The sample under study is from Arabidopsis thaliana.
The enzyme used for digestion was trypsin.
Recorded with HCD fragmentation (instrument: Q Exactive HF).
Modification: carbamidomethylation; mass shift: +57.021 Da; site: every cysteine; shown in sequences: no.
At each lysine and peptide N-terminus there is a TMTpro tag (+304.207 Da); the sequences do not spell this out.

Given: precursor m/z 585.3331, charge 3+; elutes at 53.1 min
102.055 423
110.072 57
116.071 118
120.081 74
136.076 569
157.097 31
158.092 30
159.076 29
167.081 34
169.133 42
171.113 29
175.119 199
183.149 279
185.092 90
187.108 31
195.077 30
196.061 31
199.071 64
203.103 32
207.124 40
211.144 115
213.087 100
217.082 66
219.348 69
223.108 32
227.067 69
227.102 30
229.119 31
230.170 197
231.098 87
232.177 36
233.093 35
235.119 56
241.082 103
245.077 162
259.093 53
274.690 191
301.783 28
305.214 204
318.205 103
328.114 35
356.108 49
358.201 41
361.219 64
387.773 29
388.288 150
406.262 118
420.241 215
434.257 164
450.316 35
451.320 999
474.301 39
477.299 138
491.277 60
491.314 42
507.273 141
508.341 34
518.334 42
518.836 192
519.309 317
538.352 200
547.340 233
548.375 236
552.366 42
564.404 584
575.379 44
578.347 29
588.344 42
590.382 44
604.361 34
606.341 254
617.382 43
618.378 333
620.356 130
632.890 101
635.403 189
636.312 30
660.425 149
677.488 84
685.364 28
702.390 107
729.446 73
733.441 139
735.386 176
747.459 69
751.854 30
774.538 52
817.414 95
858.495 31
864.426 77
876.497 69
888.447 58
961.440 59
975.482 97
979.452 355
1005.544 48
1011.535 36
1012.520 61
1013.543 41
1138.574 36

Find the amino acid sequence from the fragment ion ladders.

Given a precursor m/z of 585.3331 and a charge of 3+, the neutral mass equals 1752.977 Da.

y ladder as read from the C-terminus, with water plus a proton (19.018) as the base:
y1 451.320: +432.302 = K(+304.21)
y2 538.352: +87.032 = S
y3 635.403: +97.051 = P
Step from the last y ion to MH+: 1118.58 = a gap, left open

b ions in order from the N-terminus, measured from a proton (1.007):
b1 434.257: +433.250 = E with the terminal +304.21
b2 547.340: +113.083 = L/I
b3 660.425: +113.085 = L/I
b4 747.459: +87.034 = S
b5 876.497: +129.038 = E
b6 1005.544: +129.047 = E

Across the two ladders, b 1005.544 to the complement of y 635.403: 114.05 = N

Peptide: ELLSEENPSK | calculated mass: 1752.975 Da. Note that the steps do not separate L from I.

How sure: very strong
Assignments:
- imm. E, 102.055
- cleaved tag, 305.214
- y3^2, 318.205
- a1, 406.262
- b1, 434.257
- y1, 451.320
- y2, 538.352
- b2, 547.340
- y3-NH3, 618.378
- y3, 635.403
- b3, 660.425
- b4-H2O, 729.446
- b4, 747.459
- b5-H2O, 858.495
- b5, 876.497
- b6, 1005.544
Probable second peptide in the scan: DVVYSADNNLSVR, 3+, precursor 585.98. Ions: y1 175.119, y3 361.219, y4 474.301, b2 519.309, y5 588.344, y6 702.390, y7 817.414, y8 888.447, y9 975.482